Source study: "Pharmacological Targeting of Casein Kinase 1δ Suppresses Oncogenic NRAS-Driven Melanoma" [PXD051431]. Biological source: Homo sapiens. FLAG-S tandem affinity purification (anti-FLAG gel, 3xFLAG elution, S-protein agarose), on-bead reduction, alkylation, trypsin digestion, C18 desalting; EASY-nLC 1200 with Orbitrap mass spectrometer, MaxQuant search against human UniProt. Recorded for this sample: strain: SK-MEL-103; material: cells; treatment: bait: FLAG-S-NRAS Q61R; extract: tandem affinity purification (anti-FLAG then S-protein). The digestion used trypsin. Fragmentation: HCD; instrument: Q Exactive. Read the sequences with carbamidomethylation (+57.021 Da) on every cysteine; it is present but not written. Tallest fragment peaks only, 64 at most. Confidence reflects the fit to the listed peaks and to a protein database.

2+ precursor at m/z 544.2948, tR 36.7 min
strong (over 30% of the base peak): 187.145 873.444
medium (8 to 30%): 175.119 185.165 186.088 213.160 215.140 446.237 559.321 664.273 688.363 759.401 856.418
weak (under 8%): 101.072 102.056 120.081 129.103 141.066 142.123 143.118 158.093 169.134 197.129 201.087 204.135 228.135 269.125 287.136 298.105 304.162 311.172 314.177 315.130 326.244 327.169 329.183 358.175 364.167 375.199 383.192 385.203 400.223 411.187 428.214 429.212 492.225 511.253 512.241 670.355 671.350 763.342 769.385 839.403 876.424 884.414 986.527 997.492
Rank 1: TLNAELAAER
How sure: 0.99
Modified residues: none
Chemical formula: C45H78N14O17
Mass error: +7.4 ppm
Cleavages seen: 9 of 9
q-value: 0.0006
From protein: Myosin-10 (MYH10, P35580)
Protein positions: 1768-1777
Organism: Homo sapiens
Neutral mass: 1086.575 Da
Specificity: one end was not made by the enzyme
Order not fixed by the main ion series: none
Fragment annotation:
y(1): 175.119
y(2): 304.162
y(3): 375.199
y(4): 446.237
y(5): 559.321
y(6): 688.363
y(7): 759.401
y(8): 873.444
y(9): 986.527
b(2): 215.140
b(3): 329.183
b(4): 400.223
y(1)-NH3: 158.093
y(2)-NH3: 287.136
y(3)-NH3: 358.175
y(4)-NH3: 429.212
y(6)-H2O: 670.355
y(8)-NH3: 856.418
b(2)-H2O: 197.129
b(3)-H2O: 311.172
b(4)-NH3: 383.192
b(5)-H2O: 511.253
b(5)-NH3: 512.241
a(2): 187.145
NA internal: 186.088
AE internal: 201.087
LN internal: 228.135
NAE internal: 315.130
LNAE internal: 428.214
imm E: 102.056